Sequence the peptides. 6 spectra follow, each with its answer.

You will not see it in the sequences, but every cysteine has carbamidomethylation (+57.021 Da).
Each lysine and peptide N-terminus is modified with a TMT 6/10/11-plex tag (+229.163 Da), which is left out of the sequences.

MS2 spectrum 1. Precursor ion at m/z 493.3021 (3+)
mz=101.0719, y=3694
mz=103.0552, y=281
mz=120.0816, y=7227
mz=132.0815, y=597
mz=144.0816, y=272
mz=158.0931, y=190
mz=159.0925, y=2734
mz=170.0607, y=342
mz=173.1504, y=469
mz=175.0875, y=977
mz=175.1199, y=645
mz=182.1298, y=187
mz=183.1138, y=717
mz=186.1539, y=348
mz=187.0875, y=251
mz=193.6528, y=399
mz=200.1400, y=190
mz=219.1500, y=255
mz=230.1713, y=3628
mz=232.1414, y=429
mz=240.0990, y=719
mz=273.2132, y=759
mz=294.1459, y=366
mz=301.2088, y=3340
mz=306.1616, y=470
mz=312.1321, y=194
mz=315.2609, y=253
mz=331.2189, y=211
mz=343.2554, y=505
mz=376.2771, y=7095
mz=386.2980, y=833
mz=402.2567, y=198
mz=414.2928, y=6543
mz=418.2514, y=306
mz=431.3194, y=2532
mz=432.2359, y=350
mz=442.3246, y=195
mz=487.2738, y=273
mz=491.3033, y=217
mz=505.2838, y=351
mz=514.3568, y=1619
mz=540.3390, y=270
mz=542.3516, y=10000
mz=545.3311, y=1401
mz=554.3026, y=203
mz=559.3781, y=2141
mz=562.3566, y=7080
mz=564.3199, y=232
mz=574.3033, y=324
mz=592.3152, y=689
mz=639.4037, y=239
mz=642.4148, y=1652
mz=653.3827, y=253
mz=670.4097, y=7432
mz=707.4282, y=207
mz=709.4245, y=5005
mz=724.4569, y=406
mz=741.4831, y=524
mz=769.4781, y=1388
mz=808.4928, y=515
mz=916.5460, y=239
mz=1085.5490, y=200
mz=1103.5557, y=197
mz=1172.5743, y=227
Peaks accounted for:
| m/z | ion |
|---|---|
| 376.2771 | y1 +K |
| 562.3566 | y2 +W |
| 709.4245 | y3 +F |
| 808.4928 | y4 +V |
| 301.2088 | b1 +A |
| 414.2928 | b2 +L |
| 542.3516 | b3 +Q |
| 670.4097 | b4 +Q |
| 769.4781 | b5 +V |
| 916.5460 | b6 +F |
| 545.3311 | y2-NH3 |
| 653.3827 | b4-NH3 |
| 273.2132 | a1 |
| 386.2980 | a2 |
| 514.3568 | a3 |
| 642.4148 | a4 |
| 741.4831 | a5 |
| 101.0719 | Q immonium |
| 120.0816 | F immonium |
| 159.0925 | W immonium |
| 230.1713 | intact tag |
Proposed peptide: ALQQVFWK
Confidence: 0.99
Other contenders: nothing close
Protein match: Asparaginase (ansA, Q0KAG0); Protein's organism: Cupriavidus necator; Order not shown by the fragments: none

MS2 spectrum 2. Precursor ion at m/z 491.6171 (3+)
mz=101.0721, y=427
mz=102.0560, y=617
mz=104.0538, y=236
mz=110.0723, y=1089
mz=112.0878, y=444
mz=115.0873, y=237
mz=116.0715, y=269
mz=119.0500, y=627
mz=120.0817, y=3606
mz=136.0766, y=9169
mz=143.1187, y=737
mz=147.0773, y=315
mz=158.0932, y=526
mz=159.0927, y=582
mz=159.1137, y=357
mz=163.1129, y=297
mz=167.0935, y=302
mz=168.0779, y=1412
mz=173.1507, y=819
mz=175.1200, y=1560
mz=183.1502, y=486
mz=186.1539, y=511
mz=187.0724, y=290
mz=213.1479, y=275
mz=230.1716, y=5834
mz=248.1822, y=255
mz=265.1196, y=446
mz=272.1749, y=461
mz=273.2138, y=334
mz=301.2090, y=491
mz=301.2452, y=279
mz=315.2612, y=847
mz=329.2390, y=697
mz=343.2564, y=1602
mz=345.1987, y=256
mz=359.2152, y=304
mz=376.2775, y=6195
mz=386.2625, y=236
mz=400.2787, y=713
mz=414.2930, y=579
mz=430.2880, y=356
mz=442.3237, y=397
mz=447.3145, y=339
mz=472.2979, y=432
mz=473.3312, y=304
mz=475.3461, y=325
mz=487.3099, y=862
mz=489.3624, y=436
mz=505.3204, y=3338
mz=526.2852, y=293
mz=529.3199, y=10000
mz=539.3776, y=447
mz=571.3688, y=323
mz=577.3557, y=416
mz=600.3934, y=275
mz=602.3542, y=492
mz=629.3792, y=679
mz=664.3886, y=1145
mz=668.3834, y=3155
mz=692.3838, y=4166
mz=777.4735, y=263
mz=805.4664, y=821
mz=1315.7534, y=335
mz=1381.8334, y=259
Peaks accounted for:
| m/z | ion |
|---|---|
| 376.2775 | y1 +K |
| 505.3204 | y2 +E |
| 668.3834 | y3 +Y |
| 343.2564 | b1 +I |
| 414.2930 | b2 +A |
| 529.3199 | b3 +D |
| 692.3838 | b4 +Y |
| 805.4664 | b5 +I |
| 487.3099 | y2-H2O |
| 315.2612 | a1 |
| 664.3886 | a4 |
| 777.4735 | a5 |
| 187.0724 | int(AD) |
| 102.0560 | E immonium |
| 136.0766 | Y immonium |
| 230.1716 | intact tag |
Proposed peptide: IADYIYEK
Confidence: 0.99
Other contenders: nothing close
Protein match: Tol-Pal system protein TolB (tolB, Q0K7W5); Protein's organism: Cupriavidus necator; Order not shown by the fragments: none

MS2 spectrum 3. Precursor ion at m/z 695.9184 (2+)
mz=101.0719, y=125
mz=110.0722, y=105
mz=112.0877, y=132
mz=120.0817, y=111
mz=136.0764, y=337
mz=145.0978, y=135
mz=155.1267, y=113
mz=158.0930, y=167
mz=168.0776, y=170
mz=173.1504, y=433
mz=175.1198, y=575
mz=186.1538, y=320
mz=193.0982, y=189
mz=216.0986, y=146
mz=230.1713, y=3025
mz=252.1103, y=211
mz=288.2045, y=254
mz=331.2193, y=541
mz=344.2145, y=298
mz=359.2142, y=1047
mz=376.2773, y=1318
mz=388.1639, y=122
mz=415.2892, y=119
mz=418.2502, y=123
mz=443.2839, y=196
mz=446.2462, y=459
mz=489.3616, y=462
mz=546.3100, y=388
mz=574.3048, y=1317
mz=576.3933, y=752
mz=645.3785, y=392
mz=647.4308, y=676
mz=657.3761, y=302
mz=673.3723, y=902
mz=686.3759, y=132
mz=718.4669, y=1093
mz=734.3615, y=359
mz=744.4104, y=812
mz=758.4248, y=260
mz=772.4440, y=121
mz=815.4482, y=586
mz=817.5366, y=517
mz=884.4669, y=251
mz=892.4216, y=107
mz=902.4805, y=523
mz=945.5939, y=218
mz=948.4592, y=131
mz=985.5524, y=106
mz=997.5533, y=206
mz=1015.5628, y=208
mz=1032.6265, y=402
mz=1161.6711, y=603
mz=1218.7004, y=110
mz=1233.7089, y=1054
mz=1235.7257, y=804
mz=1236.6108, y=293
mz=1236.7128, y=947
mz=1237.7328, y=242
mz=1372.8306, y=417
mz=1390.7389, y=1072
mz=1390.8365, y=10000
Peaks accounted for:
| m/z | ion |
|---|---|
| 376.2773 | y1 +K |
| 489.3616 | y2 +L |
| 576.3933 | y3 +S |
| 647.4308 | y4 +A |
| 718.4669 | y5 +A |
| 817.5366 | y6 +V |
| 945.5939 | y7 +Q |
| 1032.6265 | y8 +S |
| 359.2142 | b1 +E |
| 446.2462 | b2 +S |
| 574.3048 | b3 +Q |
| 673.3723 | b4 +V |
| 744.4104 | b5 +A |
| 815.4482 | b6 +A |
| 902.4805 | b7 +S |
| 1015.5628 | b8 +L |
| 884.4669 | b7-H2O |
| 997.5533 | b8-H2O |
| 331.2193 | a1 |
| 418.2502 | a2 |
| 546.3100 | a3 |
| 645.3785 | a4 |
| 1390.8365 | precursor |
| 101.0719 | Q immonium |
| 230.1713 | intact tag |
Proposed peptide: ESQVAASLK
Confidence: 0.99
Other contenders: nothing close
Protein match: ABC-type transporter, periplasmic component: PAAT family (H16_A3310, Q0K6J2); Protein's organism: Cupriavidus necator; Order not shown by the fragments: none

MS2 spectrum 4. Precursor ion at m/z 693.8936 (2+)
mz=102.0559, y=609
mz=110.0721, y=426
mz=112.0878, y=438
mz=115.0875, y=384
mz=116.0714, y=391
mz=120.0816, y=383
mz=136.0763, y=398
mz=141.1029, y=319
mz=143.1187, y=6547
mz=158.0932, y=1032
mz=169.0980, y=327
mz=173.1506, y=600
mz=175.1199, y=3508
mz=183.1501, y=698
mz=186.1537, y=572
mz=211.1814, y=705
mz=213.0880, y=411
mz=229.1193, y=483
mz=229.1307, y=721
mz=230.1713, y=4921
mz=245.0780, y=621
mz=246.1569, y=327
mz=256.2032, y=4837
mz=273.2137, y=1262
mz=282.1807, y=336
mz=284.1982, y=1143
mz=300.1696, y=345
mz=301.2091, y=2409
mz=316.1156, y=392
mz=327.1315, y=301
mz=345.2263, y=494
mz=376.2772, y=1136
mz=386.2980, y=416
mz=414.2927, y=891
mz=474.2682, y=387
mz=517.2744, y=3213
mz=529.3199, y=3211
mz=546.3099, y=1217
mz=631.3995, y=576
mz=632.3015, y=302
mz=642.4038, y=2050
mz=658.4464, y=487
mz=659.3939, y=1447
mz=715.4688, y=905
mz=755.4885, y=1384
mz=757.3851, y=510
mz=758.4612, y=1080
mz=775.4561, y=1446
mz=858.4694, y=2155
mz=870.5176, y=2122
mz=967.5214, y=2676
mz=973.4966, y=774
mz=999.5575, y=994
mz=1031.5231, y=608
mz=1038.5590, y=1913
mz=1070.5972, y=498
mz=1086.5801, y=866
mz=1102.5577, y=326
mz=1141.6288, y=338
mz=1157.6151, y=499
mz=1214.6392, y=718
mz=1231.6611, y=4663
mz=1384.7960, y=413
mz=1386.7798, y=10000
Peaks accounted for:
| m/z | ion |
|---|---|
| 175.1199 | y1 +R |
| 246.1569 | y2 +A |
| 517.2744 | y5 +EAA |
| 632.3015 | y6 +D |
| 858.4694 | y8 +LI |
| 973.4966 | y9 +D |
| 1086.5801 | y10 +I |
| 301.2091 | b1 +A |
| 414.2927 | b2 +I |
| 529.3199 | b3 +D |
| 642.4038 | b4 +L |
| 755.4885 | b5 +I |
| 870.5176 | b6 +D |
| 999.5575 | b7 +E |
| 1070.5972 | b8 +A |
| 1141.6288 | b9 +A |
| 158.0932 | y1-NH3 |
| 229.1307 | y2-NH3 |
| 300.1696 | y3-NH3 |
| 273.2137 | a1 |
| 386.2980 | a2 |
| 1386.7798 | precursor |
| 316.1156 | int(DEA) |
| 102.0559 | E immonium |
| 112.0878 | R-NH3 immonium |
| 230.1713 | intact tag |
Proposed peptide: AIDLIDEAAAR
Confidence: 0.99
Other contenders: nothing close
Protein match: Chaperone protein ClpB (clpB1, Q0K9H5); Protein's organism: Cupriavidus necator; Order not shown by the fragments: none

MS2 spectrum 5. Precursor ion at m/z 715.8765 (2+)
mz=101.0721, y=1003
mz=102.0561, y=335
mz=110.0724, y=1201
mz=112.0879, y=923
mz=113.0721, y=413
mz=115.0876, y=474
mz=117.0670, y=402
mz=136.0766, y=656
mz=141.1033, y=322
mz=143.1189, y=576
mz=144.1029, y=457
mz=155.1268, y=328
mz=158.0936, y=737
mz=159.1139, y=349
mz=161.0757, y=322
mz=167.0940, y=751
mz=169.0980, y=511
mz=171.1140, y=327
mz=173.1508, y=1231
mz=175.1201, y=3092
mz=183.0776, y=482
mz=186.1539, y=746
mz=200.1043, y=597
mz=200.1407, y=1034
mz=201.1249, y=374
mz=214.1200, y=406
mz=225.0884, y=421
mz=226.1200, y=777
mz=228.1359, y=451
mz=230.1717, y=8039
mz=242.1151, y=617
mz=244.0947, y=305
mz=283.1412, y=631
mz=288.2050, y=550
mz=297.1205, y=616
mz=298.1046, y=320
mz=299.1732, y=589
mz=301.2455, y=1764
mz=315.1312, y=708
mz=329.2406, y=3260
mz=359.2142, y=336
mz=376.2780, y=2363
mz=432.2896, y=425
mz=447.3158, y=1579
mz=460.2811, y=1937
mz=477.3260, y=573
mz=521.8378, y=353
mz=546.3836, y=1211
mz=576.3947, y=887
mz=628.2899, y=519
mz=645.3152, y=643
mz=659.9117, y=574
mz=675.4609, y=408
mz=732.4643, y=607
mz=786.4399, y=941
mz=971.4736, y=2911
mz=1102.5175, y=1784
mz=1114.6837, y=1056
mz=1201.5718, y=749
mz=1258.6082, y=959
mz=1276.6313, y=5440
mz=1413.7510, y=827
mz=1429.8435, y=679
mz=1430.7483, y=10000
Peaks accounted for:
| m/z | ion |
|---|---|
| 175.1201 | y1 +R |
| 645.3152 | y6 |
| 971.4736 | y9 +PTQ |
| 1102.5175 | y10 +M |
| 329.2406 | b1 +V |
| 460.2811 | b2 +M |
| 786.4399 | b5 +PTQ |
| 158.0936 | y1-NH3 |
| 628.2899 | y6-NH3 |
| 301.2455 | a1 |
| 432.2896 | a2 |
| 1430.7483 | precursor |
| 283.1412 | int(PQG) |
| 101.0721 | Q immonium |
| 112.0879 | R-NH3 immonium |
| 230.1717 | intact tag |
Proposed peptide: VMPTQPQGMGR
Confidence: 0.90
Other contenders: nothing close
Protein match: Thiamine monophosphate synthase (thiE, Q0KF30); Protein's organism: Cupriavidus necator; Order not shown by the fragments: P3-Q5, P6-G10

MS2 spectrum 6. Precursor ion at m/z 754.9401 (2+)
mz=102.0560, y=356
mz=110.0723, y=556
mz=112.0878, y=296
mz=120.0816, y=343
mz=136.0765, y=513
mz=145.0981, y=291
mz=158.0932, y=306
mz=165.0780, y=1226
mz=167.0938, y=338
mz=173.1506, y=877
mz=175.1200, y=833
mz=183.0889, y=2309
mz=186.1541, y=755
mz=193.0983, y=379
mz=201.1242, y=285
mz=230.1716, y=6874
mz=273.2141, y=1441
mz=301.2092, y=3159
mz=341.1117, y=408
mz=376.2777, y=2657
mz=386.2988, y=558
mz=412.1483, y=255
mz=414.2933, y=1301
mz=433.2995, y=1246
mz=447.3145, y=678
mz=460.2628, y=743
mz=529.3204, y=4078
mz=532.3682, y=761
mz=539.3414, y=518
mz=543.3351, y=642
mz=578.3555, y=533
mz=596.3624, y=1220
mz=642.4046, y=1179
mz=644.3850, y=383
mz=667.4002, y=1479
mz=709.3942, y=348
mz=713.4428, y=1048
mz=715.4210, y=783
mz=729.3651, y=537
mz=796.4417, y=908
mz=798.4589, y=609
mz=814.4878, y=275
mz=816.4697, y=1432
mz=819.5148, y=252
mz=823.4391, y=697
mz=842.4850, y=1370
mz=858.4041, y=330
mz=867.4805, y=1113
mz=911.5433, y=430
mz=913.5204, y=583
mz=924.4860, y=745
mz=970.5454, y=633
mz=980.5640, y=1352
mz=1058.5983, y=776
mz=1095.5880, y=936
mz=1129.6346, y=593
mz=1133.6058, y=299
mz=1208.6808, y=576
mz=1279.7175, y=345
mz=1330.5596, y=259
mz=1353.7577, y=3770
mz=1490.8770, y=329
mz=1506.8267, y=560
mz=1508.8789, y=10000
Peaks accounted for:
| m/z | ion |
|---|---|
| 376.2777 | y1 +K |
| 539.3414 | y2 +Y |
| 596.3624 | y3 +G |
| 667.4002 | y4 +A |
| 796.4417 | y5 +E |
| 867.4805 | y6 +A |
| 980.5640 | y7 +L |
| 1095.5880 | y8 +D |
| 1208.6808 | y9 +I |
| 301.2092 | b1 +A |
| 414.2933 | b2 +I |
| 529.3204 | b3 +D |
| 642.4046 | b4 +L |
| 713.4428 | b5 +A |
| 842.4850 | b6 +E |
| 913.5204 | b7 +A |
| 970.5454 | b8 +G |
| 1133.6058 | b9 +Y |
| 578.3555 | y3-H2O |
| 273.2141 | a1 |
| 386.2988 | a2 |
| 814.4878 | a6 |
| 1508.8789 | precursor |
| 102.0560 | E immonium |
| 136.0765 | Y immonium |
| 230.1716 | intact tag |
Proposed peptide: AIDLAEAGYK
Confidence: 0.99
Other contenders: nothing close
Protein match: 3-hydroxyacyl-CoA dehydrogenase/enoyl-CoA hydratase family protein (H16_A0461, Q0KEG0); Protein's organism: Cupriavidus necator; Order not shown by the fragments: none

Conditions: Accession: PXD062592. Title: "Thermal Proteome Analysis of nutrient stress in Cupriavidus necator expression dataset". This sample is of Cupriavidus necator H16 origin. Digestion enzyme: trypsin. Instrument | Q Exactive. Multiply charged fragments may be listed at their singly charged m/z, since the data were charge-deconvoluted.